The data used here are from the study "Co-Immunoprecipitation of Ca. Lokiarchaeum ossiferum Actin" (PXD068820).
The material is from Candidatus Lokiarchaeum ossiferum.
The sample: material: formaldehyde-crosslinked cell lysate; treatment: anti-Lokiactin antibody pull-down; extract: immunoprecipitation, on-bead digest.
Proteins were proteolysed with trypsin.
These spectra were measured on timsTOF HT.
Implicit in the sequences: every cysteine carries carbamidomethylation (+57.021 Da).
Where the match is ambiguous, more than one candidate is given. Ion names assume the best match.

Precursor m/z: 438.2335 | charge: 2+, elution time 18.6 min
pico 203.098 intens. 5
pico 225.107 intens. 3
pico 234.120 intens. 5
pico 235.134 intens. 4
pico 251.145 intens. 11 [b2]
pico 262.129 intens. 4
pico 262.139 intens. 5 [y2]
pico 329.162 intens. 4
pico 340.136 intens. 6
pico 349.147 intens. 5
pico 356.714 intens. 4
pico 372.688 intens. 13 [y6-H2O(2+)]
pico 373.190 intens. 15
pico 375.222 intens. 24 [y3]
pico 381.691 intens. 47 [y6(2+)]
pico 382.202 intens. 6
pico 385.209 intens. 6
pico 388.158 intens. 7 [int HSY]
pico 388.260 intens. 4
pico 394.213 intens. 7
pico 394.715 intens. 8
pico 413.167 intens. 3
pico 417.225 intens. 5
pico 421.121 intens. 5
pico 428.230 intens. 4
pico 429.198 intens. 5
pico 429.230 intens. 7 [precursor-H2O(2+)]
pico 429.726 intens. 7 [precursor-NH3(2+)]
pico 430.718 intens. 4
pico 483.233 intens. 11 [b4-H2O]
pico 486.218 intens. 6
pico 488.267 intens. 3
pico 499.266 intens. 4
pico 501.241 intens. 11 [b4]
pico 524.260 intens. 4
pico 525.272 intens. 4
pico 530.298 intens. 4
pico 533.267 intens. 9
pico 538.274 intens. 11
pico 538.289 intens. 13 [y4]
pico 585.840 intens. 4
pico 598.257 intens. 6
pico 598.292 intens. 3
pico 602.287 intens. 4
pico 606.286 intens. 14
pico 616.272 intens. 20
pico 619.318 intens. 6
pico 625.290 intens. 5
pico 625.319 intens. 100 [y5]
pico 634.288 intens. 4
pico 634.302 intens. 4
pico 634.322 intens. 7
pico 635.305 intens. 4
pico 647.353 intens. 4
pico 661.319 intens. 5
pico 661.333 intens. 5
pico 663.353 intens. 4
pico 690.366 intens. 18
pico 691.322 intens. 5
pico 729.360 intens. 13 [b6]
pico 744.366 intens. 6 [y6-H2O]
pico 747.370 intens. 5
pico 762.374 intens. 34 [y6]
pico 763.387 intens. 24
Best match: IHSYIDK (0.99)
Modified residues: none | Monoisotopic mass: 874.4549 Da | Bonds covered: 6 of 6 | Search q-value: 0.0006 | Neutral mass: 874.452 Da